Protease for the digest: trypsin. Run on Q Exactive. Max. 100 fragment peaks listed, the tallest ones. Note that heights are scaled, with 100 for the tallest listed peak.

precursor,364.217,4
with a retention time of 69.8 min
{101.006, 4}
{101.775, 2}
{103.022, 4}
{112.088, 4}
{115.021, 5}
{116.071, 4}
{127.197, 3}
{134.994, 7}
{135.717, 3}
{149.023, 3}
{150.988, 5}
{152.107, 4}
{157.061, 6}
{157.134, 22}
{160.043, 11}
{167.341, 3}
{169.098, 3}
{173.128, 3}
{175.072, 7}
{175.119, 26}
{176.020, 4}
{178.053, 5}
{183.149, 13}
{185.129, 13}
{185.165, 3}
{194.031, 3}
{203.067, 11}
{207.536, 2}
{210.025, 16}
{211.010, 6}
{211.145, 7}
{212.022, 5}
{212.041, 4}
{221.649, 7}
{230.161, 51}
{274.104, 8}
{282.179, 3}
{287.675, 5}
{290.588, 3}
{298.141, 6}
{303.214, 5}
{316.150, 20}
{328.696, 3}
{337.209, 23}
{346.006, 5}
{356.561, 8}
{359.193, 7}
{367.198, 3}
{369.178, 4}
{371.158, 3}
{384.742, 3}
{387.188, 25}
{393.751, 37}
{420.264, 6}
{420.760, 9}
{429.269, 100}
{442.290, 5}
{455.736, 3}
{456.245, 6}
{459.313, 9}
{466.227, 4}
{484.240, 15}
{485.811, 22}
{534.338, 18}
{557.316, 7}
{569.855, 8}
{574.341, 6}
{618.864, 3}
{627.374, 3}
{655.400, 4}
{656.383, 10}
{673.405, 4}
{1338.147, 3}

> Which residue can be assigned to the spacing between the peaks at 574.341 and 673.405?
The spacing comes out at 99.064. That corresponds to valine (V), residue mass 99.068.

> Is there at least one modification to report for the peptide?
The answer is no.

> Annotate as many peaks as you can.
175.119: y1, 459.313: y3, 230.161: y3(2+), 574.341: y4, 287.675: y4(2+), 673.405: y5, 337.209: y5(2+), 393.751: y6(2+), 429.269: y7(2+), 485.811: y8(2+), 534.338: y9(2+), 356.561: y9(3+), 569.855: y10(2+), 627.374: y11(2+), 316.150: b3, 387.188: b4, 484.240: b5, 442.290: y3-NH3, 221.649: y3-NH3(2+), 557.316: y4-NH3, 655.400: y5-H2O, 656.383: y5-NH3, 328.696: y5-NH3(2+), 384.742: y6-H2O(2+), 420.264: y7-H2O(2+), 420.760: y7-NH3(2+), 298.141: b3-H2O, 369.178: b4-H2O, 466.227: b5-H2O, 173.128: a2, 359.193: a4, 456.245: a5, 157.134: internal LA-CO, 169.098: internal AP, 175.072: internal SD-CO, 183.149: internal PL-CO, 185.129: internal LA, 203.067: internal SD, 211.145: internal PL, 274.104: internal SDA, 282.179: internal APL, 371.158: internal SDAP, 112.088: R-NH3 immonium

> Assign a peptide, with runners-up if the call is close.
LSDAPLAIVDKRR
Estimated confidence: 99%

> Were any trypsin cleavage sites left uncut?
Yes, 2; the enzyme did not cut after K11 and R12.

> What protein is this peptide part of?
Ribose-phosphate pyrophosphokinase 5, chloroplastic (PRS5, O64888), residues 259 to 271; number of other genes with the same peptide: 5.

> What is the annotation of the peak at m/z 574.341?
m/z 574.341 is y4: the last 4 residues (DKRR), charge 1+.